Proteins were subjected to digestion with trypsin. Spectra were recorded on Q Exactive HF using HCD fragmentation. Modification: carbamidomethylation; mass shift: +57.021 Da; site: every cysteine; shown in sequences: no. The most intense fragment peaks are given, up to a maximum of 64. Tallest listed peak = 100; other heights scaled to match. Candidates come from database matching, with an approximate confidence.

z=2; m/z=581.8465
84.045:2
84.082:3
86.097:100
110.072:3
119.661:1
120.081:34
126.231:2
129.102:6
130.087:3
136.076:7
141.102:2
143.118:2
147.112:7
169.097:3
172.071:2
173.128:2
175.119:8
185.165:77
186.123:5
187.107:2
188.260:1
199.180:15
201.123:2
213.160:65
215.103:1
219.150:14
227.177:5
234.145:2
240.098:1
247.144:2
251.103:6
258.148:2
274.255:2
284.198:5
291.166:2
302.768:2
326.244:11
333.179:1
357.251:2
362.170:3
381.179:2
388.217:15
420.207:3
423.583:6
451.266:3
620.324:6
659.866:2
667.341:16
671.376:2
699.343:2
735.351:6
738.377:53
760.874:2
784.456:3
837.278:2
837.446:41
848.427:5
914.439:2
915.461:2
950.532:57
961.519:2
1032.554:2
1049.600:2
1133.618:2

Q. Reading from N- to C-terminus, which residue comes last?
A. Arginine, symbol R.

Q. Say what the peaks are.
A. 175.119: y1 +R, 451.266: y3 +LY, 667.341: y5 +SE, 738.377: y6 +A, 837.446: y7 +V, 950.532: y8 +I, 1049.600: y9 +V, 213.160: b2 +IV, 326.244: b3 +I, 185.165: a2, 284.198: internal-IVA, 84.045: imm E-H2O, 86.097: imm L/I, 136.076: imm Y

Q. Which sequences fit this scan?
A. IVIVASELYR
Estimated probability: 99%
Runners-up: n/a

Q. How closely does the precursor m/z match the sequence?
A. The theoretical value, m/z 581.8452, yields a relative error of +2.3 ppm.